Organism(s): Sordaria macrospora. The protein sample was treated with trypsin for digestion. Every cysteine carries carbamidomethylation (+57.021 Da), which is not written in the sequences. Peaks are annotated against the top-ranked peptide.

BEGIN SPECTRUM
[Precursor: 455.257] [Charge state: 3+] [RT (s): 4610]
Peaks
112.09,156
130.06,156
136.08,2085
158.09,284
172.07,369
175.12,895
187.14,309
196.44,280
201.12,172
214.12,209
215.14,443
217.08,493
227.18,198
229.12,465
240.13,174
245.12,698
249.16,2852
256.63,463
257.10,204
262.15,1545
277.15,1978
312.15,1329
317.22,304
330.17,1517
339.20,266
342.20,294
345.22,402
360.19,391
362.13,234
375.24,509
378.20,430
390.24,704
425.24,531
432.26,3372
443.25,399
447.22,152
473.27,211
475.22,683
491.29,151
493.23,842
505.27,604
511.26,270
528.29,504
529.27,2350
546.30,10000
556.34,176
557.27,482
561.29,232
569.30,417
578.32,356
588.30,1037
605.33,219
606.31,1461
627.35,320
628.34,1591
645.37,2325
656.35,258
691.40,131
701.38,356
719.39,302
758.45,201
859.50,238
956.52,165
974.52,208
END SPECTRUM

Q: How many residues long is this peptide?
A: Number of residues: 12.

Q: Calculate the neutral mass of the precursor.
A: Taking the proton mass 1.00728 off the m/z and then multiplying by 3 gives 1362.749 Da.

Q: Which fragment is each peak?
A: 546.30 y5, 432.26 y4, 249.16 a2, 529.27 y5-NH3, 645.37 y6, 136.08 imm(Y), 277.15 b2, 628.34 y6-NH3, 262.15 y2, 330.17 internal-LDT, 606.31 b5, 312.15 internal-LDT-H2O, 588.30 b5-H2O, 175.12 y1, 390.24 b3, 245.12 y2-NH3, 505.27 b4, 375.24 y3, 528.29 y5-H2O, 217.08 internal-DT, 229.12 internal-LD, 215.14 internal-TL, 443.25 internal-ILDT, 172.07 internal-NG, 701.38 b6-H2O, 578.32 a5, 627.35 y6-H2O, 187.14 internal-TL-CO, 719.39 b6, 342.20 internal-ILD, 158.09 y1-NH3, 859.50 y8, 214.12 internal-VN, 974.52 y9, 758.45 y7, 227.18 internal-IL, 201.12 internal-LS, 956.52 y9-H2O, 112.09 imm(R-NH3), 691.40 a6

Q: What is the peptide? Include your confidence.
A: YILDTLVNGLSR (firm)

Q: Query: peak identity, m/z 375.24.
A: m/z 375.24 represents y3, namely the last 3 residues (LSR), charge 1+.

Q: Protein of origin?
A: glutamine--fructose-6-phosphate transaminase (isomerizing) (SMACR_00314, A0A8S9A5X9), residues 18 to 29.